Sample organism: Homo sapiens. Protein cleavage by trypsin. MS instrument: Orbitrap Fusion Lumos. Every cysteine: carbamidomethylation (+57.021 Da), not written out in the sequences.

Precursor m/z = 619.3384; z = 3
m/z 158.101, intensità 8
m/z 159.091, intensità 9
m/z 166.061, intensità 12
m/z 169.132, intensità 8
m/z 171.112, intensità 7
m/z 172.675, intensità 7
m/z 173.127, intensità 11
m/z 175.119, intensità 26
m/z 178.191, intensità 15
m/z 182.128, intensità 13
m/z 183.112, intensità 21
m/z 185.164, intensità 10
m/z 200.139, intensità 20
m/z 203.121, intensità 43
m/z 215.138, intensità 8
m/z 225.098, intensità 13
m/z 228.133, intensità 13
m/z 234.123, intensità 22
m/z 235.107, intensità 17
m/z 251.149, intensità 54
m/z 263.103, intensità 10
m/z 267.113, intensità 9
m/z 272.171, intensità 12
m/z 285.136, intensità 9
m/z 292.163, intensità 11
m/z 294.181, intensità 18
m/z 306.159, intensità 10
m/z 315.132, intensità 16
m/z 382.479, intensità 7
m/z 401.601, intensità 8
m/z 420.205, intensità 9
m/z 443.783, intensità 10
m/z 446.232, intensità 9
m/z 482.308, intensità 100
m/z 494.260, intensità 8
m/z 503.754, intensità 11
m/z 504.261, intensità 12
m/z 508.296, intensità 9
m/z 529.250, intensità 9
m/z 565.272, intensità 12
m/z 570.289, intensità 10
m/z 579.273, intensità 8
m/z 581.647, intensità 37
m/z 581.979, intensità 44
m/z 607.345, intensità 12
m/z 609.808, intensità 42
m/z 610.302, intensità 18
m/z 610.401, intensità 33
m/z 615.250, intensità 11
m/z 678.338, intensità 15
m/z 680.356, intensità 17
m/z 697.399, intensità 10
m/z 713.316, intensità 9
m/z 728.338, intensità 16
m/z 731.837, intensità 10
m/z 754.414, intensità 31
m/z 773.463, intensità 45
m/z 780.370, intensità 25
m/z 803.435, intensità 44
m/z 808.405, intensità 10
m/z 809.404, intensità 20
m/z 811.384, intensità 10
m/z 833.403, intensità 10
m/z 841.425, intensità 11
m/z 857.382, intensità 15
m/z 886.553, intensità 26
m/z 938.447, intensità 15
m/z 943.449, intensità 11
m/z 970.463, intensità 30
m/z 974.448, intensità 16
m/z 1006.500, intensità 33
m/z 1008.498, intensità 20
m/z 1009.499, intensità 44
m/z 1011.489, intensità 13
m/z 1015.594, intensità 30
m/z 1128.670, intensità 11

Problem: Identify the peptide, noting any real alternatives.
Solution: LHGEQYLELYKPLPR (confidence 99%)

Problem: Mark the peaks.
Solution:
y(4)	482.308
b(2)	251.149
y(6)	773.463
y(13)^2+	803.435
y(14)^3+ isotope	581.979
y(14)^3+	581.647
y(5)	610.401
b(8)	970.463
y(8)	1015.594
y(7)	886.553
y(1)	175.119
b(6)	728.338
int GEQ	315.132
b(5)	565.272
y(2)	272.171
b(7)	841.425
y(9)	1128.670
y(7)^2+	443.783
y(8)^2+	508.296